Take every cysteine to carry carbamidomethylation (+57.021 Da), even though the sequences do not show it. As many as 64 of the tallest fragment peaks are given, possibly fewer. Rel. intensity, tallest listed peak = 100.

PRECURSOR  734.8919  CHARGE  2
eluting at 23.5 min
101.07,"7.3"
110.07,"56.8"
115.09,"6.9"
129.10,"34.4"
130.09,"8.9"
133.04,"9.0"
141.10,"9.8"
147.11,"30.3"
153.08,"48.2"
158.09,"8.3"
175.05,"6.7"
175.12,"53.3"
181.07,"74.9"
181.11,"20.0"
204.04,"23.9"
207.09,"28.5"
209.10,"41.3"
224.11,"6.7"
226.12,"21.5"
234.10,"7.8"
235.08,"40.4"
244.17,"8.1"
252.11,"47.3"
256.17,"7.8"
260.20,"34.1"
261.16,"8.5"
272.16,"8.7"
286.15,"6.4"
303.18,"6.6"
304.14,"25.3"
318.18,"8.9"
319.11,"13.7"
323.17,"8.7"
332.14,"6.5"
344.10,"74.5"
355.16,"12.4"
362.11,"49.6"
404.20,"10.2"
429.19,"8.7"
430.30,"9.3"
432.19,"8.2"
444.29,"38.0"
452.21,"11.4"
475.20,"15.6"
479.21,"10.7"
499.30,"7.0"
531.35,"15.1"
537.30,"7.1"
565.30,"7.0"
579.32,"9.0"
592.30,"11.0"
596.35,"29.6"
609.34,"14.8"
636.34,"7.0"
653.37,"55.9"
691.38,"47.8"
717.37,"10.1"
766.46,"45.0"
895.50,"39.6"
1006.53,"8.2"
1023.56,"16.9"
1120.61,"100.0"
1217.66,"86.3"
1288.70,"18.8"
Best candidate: [Carbamyl]-HAPPQELGPPVQR
P(correct): 0.99
PTMs: carbamylation on the N-terminus
Mass error: +7.5 ppm
Share of listed intensity explained: 54%
Bonds covered: 11 of 12
From protein: Nucleoprotein TPR (TPR, P12270)
Species: Homo sapiens
Precursor neutral mass: 1467.769 Da
Residues the ladder does not order: P10-V11
Annotation: 101.07: imm Q, 110.07: imm H, 153.08: a1, 158.09: y1-NH3, 175.12: y1, 181.07: b1, 224.11: a2, 226.12: PQ internal, 234.10: b2-H2O, 252.11: b2, 286.15: y2-NH3, 303.18: y2, 323.17: PPQ internal, 355.16: PQE internal, 452.21: PPQE internal, 499.30: y4, 565.30: PPQEL internal, 579.32: y5-NH3, 596.35: y5, 609.34: y11^2+, 636.34: y6-NH3, 653.37: y6, 766.46: y7, 895.50: y8, 1006.53: y9-NH3, 1023.56: y9, 1120.61: y10, 1217.66: y11, 1288.70: y12

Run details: Sample species: Homo sapiens. Sample details: clinical group: histologically normal; time: adult; material: CD4+ T cells; extract: basic reversed-phase peptide fractionation; method: basic reversed-phase fractionation, LTQ Orbitrap Velos; fraction: 18. Fragmentation mode: HCD.